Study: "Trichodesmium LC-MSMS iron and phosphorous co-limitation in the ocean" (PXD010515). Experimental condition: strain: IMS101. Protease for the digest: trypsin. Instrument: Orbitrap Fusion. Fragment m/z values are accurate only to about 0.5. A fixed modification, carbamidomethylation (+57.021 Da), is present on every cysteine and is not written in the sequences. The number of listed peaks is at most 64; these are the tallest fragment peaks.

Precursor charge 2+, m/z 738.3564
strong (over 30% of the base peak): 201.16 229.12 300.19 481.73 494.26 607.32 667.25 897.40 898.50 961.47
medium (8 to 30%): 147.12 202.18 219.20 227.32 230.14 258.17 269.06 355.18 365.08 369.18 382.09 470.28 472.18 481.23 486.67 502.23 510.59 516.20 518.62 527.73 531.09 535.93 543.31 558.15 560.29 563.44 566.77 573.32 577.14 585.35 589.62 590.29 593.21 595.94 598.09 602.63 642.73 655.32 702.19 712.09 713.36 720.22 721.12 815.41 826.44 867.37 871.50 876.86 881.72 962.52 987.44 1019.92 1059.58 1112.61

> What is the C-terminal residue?
Lysine, written K.

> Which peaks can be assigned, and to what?
147.12 is y1 | 365.08 is y3 | 494.26 is y4 | 607.32 is y5 | 961.47 is y8 | 481.73 is y8^2+ | 229.12 is b2 | 300.19 is b3 | 590.29 is y5-NH3 | 369.18 is b4-H2O | 201.16 is a2 | 962.52 is y8 M+1

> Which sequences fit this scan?
DLASQPQEIEAM(ox)K
ID confidence: very high

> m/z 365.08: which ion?
It is y3 at m/z 365.08: the last 3 residues (AMK), charge 1+.

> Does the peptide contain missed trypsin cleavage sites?
It has none.